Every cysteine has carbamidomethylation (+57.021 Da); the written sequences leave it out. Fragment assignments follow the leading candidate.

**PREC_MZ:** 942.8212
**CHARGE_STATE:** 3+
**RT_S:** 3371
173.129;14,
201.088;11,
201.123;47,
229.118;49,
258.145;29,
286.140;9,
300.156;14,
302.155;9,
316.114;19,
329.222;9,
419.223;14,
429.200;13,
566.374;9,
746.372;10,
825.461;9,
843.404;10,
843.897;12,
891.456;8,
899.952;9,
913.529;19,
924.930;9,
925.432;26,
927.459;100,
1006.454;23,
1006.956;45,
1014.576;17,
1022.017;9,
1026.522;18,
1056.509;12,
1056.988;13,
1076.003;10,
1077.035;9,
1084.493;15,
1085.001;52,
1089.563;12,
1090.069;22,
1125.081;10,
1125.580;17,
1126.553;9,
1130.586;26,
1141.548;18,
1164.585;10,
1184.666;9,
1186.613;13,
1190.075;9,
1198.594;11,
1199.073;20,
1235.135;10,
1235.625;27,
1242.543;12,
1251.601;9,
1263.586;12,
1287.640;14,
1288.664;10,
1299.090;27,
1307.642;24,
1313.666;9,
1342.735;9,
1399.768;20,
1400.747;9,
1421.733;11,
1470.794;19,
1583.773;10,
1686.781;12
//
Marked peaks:
y11 1130.586
y13 +YK 1421.733
y20^2 1090.069
y21^2 +A 1125.580
y23^2 +GY 1235.625
y25^2 +GV 1313.666
b2 +SL 201.123
b3 +G 258.145
y22-NH3^2 1198.594
a2 173.129
Peptide matches:
  SLGVGYAAVDN[+0.9840]PIFYKPNTAMLLGDAK (50%)
  SLGVGYAAVDNPIFYKPNTAMLLGDAK via the M+1 peak (10%)
Either deamidation, or the instrument picked a heavier isotope.
Neutral mass: 2825.442 Da

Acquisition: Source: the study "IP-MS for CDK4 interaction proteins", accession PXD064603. Organism: Homo sapiens. Sample conditions: strain: HEK-293T; material: cells; genotype: Flag-CDK4 overexpression; treatment: anti-Flag immunoprecipitation; time: 48 h after transfection; extract: Flag M2-agarose pull-down, SDS-PAGE. Digest: trypsin. Note that the data were acquired on Orbitrap Fusion Lumos with HCD fragmentation.